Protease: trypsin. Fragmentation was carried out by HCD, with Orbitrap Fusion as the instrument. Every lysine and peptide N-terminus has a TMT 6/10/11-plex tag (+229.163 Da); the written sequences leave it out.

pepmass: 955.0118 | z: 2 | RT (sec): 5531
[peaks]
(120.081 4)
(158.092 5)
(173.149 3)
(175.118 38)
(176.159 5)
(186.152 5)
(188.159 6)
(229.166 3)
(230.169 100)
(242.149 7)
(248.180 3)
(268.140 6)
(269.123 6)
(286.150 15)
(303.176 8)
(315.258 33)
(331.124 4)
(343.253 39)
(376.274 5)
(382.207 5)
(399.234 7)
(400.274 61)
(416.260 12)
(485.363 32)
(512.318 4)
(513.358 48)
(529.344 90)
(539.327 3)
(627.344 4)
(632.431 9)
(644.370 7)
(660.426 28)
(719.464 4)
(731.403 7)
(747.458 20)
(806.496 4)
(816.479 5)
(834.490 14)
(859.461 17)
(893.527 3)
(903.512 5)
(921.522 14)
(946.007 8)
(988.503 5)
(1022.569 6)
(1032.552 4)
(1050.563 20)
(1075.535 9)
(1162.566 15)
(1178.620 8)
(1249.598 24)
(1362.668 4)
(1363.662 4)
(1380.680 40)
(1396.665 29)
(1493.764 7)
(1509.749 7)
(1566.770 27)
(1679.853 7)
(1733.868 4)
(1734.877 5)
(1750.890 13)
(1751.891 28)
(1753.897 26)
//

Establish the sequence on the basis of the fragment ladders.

Precursor (2+) at m/z 955.0118: neutral mass 1908.009 Da.

y series read C-terminus first; origin at water plus a proton (19.018):
y1 175.118: +156.100 = R
y2 303.176: +128.058 = Q
y3 416.260: +113.084 = L/I
y4 529.344: +113.084 = L/I
y5 644.370: +115.026 = D
y6 731.403: +87.033 = S
y7 859.461: +128.058 = Q
y8 988.503: +129.042 = E
y9 1075.535: +87.032 = S
y10 1162.566: +87.031 = S
y11 1249.598: +87.032 = S
y12 1396.665: +147.067 = F
y13 1509.749: +113.084 = L/I
y14 1566.770: +57.021 = G
Last y -> MH+ (whole peptide): 342.25 = L/I with the terminal +229.16

Beginning at a proton (1.007), read the b ions from the N-terminus:
b1 343.253: +342.246 = L/I with the terminal +229.16
b2 400.274: +57.021 = G
b3 513.358: +113.084 = L/I
b4 660.426: +147.068 = F
b5 747.458: +87.032 = S
b6 834.490: +87.032 = S
b7 921.522: +87.032 = S
b8 1050.563: +129.041 = E
b9 1178.620: +128.057 = Q
b11 1380.680: +202.060 = a gap that could be A + M, or C + V, or D + S
b12 1493.764: +113.084 = L/I
Delta (MH+ - H2O - last b): 397.24 = a gap (residues unknown)

The peptide in the match is LGIFSSSEQSDILQR, at 1908.016 Da by calculation. Telling L from I takes more than these masses.

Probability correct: 0.99
Fragment ions:
120.081 imm(F)
158.092 y1-NH3
175.118 y1
230.169 whole tag
242.149 internal LQ
286.150 y2-NH3
303.176 y2
315.258 a1
331.124 internal QSD
343.253 b1
399.234 y3-NH3
400.274 b2
416.260 y3
485.363 a3
512.318 y4-NH3
513.358 b3
529.344 y4
627.344 y5-NH3
632.431 a4
644.370 y5
660.426 b4
719.464 a5
731.403 y6
747.458 b5
806.496 a6
816.479 b6-H2O
834.490 b6
859.461 y7
893.527 a7
903.512 b7-H2O
921.522 b7
946.007 p-H2O 2+
988.503 y8
1022.569 a8
1032.552 b8-H2O
1050.563 b8
1075.535 y9
1162.566 y10
1178.620 b9
1249.598 y11
1362.668 b11-H2O
1363.662 b11-NH3
1380.680 b11
1396.665 y12
1493.764 b12
1509.749 y13
1566.770 y14